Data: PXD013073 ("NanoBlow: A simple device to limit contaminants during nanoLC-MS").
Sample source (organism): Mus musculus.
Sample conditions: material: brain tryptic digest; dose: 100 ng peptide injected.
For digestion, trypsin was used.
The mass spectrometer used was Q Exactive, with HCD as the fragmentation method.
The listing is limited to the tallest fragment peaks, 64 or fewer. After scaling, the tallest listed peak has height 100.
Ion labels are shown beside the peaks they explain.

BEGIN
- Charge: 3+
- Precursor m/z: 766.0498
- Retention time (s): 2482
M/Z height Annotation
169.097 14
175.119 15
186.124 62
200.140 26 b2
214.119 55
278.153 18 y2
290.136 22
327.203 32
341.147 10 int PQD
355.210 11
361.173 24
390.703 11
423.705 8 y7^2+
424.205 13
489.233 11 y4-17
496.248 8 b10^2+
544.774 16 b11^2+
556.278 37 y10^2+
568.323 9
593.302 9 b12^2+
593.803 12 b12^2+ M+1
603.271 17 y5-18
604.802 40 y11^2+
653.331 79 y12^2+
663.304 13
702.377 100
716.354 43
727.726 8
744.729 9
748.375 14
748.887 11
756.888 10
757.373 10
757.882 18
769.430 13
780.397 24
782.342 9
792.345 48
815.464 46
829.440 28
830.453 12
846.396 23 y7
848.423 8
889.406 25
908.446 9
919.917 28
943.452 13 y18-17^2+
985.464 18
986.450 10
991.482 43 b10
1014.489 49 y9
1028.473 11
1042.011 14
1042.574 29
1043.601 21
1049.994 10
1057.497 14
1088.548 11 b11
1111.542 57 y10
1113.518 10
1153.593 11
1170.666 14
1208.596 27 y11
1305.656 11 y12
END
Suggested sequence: AKPPPGGEQEPPPPAPQDVEMK (0.90)
PTMs: none | Monoisotopic mass: 2295.1205 Da | Bond coverage: 7 of 21 | Neutral mass: 2295.128 Da | Residues whose order the peaks leave open: A1-K2, P3-E10, P14-A15, P16-E20, M21-K22